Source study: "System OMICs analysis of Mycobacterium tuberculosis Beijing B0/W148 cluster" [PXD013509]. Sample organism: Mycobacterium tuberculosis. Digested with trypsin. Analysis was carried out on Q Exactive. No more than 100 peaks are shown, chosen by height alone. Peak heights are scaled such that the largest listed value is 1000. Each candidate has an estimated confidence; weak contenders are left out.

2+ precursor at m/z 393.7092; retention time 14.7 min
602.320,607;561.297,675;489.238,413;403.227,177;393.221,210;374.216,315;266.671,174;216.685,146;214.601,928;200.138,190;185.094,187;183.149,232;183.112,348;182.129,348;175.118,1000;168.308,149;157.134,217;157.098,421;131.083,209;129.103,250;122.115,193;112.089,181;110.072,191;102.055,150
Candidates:
  SPLDQAR - strong
Modified residues: none
Formula: C32H55N11O12
Error: +0.9 ppm
Explained intensity: 37%
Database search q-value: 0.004
Measured neutral mass: 785.404 Da
Order taken from the database: S1-P2, Q5-A6
Matched peaks: 175.118 y1, 602.320 y5, 157.098 a2, 489.238 y4, 374.216 y3, 185.094 b2